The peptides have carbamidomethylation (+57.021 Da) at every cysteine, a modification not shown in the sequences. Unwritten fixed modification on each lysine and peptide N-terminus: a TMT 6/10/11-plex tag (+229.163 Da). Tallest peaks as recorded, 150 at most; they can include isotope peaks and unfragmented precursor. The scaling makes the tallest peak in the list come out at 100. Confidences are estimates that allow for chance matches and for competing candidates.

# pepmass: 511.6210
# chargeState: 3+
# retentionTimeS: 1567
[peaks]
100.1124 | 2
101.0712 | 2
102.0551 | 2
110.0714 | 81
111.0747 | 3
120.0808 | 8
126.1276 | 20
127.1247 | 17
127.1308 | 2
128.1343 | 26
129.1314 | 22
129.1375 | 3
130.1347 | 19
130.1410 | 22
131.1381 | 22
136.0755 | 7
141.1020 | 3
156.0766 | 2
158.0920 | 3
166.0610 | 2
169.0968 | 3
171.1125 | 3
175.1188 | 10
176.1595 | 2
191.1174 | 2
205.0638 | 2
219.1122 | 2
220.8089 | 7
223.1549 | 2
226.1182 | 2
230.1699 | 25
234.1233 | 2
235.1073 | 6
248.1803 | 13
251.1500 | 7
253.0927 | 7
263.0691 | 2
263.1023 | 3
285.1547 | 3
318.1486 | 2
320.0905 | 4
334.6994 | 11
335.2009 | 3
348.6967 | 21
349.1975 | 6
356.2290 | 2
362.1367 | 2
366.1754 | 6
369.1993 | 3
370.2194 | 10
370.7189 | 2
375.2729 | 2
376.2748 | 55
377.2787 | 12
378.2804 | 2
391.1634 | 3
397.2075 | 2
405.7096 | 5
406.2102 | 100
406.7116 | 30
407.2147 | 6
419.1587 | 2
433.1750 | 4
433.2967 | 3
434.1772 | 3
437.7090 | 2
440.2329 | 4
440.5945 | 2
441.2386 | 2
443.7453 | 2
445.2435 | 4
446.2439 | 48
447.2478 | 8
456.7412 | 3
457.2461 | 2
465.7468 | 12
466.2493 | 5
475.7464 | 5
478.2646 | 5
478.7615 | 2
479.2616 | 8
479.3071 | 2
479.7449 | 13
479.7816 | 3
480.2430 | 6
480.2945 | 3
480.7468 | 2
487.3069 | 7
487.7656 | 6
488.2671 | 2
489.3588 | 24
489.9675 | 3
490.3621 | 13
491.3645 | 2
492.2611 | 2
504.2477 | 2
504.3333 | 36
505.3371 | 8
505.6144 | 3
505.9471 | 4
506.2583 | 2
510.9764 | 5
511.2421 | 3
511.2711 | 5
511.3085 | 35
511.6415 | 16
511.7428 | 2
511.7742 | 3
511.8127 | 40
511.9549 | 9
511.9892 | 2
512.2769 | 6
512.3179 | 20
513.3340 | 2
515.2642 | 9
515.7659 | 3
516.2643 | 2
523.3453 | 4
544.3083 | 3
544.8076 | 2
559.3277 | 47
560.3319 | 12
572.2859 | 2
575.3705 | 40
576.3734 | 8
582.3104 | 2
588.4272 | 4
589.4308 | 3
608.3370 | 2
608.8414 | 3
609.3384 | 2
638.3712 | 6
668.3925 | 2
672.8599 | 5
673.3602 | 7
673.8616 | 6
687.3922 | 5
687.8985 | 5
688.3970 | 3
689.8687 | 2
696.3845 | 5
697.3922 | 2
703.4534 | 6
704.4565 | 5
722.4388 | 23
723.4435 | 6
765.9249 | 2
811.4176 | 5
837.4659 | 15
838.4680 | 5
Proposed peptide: TDLHN[+0.9840]FAQK [very strong]
Molecular formula: C63[13C]8H111N15[15N]2O20
Calculated mass: 1531.8400 Da
Matched intensity: 65%
Bonds covered: 7 of 8
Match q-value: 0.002
Marked peaks: b5(2+) (406.21), immonium H (110.07), y1 (376.27), b2 (446.24), b3 (559.33), y3 (575.37), y2 (504.33), b5(2+) iso1 (406.71), tag reporter (128.13), cleaved tag (230.17), y4 (722.44), tag reporter (131.14), tag reporter (129.13), tag reporter (130.14), b4(2+) (348.70), tag reporter (126.13), tag reporter (130.13), tag reporter (127.12), y5 (837.47), b6(2+) (479.74), y1 iso1 (377.28), b3 iso1 (560.33), b7(2+) (515.26), y2 iso1 (505.34), b2 iso1 (447.25), immonium F (120.08), y3 iso1 (576.37), y2-17 (487.31), internal LH (251.15), internal HN[+0.9840] (253.09), y4 iso1 (723.44), internal N[+0.9840]F-28 (235.11), internal DLH (366.18), b5(2+) iso2 (407.21), b4(2+) iso1 (349.20), y6(2+) (487.77), b6(2+) iso1 (480.24), b4 (696.38), y5 iso1 (838.47), b5 (811.42), precursor-17(3+) (505.95), precursor-18(3+) (505.61), y7(2+) (544.31), immonium H iso1 (111.07), internal N[+0.9840]F (263.10), b7(2+) iso1 (515.77), tag reporter (129.14), tag reporter (127.13), b7-18(2+) (506.26), a4 (668.39), internal FA-28 (191.12), y6(2+) iso1 (488.27), internal LH-28 (223.15), b6(2+) iso2 (480.75), y7(2+) iso1 (544.81), b7(2+) iso2 (516.26), internal FA (219.11), b5-18(2+) (397.21), y1 iso2 (378.28), immonium Q (101.07), b4 iso1 (697.39)

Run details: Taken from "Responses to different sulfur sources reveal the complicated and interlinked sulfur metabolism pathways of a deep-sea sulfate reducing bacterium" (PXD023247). Derived from Oceanidesulfovibrio marinus. The sample: run type: fraction series; strain: CS1; material: cells. Cleaved with trypsin. The instrument was Q Exactive Plus, and the fragmentation method was HCD.